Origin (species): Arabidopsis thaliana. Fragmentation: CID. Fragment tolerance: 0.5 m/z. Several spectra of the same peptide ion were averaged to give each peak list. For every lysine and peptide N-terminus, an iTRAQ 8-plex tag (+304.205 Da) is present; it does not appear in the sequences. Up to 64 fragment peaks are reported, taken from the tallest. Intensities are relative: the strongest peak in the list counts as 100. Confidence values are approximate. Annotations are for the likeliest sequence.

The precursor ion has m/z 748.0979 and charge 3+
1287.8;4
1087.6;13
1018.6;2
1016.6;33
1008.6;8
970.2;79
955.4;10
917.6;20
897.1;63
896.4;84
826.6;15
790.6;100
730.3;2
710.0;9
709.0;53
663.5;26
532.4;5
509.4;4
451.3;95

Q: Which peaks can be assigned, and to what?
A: 451.3 y1; 663.5 y3; 826.6 y4; 955.4 y5; 917.6 b6; 1016.6 b7; 1087.6 b8; 1287.8 b10; 709.0 b11^2; 790.6 b12^2; 896.4 b14^2; 532.4 y2-H2O; 1008.6 y6-H2O

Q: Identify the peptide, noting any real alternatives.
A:
1. LEDALAVAEAEYLVK	high